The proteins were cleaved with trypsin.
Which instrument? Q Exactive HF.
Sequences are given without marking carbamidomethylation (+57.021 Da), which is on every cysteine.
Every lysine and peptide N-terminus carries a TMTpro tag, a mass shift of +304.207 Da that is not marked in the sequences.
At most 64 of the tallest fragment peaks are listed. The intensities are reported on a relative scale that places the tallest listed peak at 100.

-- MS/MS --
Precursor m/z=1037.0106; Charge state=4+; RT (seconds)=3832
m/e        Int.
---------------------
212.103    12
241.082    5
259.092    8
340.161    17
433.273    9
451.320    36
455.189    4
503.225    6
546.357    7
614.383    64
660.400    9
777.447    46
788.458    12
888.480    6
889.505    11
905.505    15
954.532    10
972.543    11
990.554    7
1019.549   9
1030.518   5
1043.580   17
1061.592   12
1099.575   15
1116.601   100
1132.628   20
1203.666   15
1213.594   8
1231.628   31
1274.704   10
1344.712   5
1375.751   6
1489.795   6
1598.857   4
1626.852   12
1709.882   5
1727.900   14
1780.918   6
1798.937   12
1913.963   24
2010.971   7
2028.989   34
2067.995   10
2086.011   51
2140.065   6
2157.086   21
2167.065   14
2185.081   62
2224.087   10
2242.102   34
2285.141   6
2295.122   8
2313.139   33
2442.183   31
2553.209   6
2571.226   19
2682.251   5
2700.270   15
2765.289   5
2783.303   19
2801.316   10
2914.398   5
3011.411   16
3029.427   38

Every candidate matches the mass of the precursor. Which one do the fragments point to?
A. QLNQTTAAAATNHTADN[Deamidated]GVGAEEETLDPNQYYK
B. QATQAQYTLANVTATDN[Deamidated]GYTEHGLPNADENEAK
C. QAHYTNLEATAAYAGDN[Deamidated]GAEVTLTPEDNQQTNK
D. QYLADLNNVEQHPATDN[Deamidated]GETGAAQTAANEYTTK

Which one? A, QLNQTTAAAATNHTADN[Deamidated]GVGAEEETLDPNQYYK.

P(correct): 90%
Identified fragments: 212.103 -> int. PN | 241.082 -> int. EE-H2O | 259.092 -> int. EE | 340.161 -> int. PNQ | 433.273 -> b1+ | 451.320 -> y1+ | 455.189 -> int. QYY | 503.225 -> int. PNQY | 546.357 -> b2+ | 614.383 -> y2+ | 660.400 -> b3+ | 777.447 -> y3+ | 788.458 -> b4+ | 888.480 -> y4-NH3+ | 889.505 -> b5+ | 905.505 -> y4+ | 972.543 -> b6-H2O+ | 990.554 -> b6+ | 1019.549 -> y5+ | 1030.518 -> y15++ | 1043.580 -> b7-H2O+ | 1061.592 -> b7+ | 1099.575 -> y6-NH3+ | 1116.601 -> y6+ | 1132.628 -> b8+ | 1203.666 -> b9+ | 1231.628 -> y7+ | 1274.704 -> b10+ | 1344.712 -> y8+ | 1375.751 -> b11+ | 1489.795 -> b12+ | 1598.857 -> a13+ | 1626.852 -> b13+ | 1709.882 -> b14-H2O+ | 1727.900 -> b14+ | 1780.918 -> b15-H2O+ | 1798.937 -> b15+ | 1913.963 -> b16+ | 2010.971 -> b17-H2O+ | 2028.989 -> b17+ | 2067.995 -> b18-H2O+ | 2086.011 -> b18+ | 2157.086 -> a19+ | 2167.065 -> b19-H2O+ | 2185.081 -> b19+ | 2224.087 -> b20-H2O+ | 2242.102 -> b20+ | 2285.141 -> a21+ | 2295.122 -> b21-H2O+ | 2313.139 -> b21+ | 2442.183 -> b22+ | 2553.209 -> b23-H2O+ | 2571.226 -> b23+ | 2682.251 -> b24-H2O+ | 2700.270 -> b24+ | 2783.303 -> b25-H2O+ | 2801.316 -> b25+ | 2914.398 -> b26+ | 3011.411 -> b27-H2O+ | 3029.427 -> b27+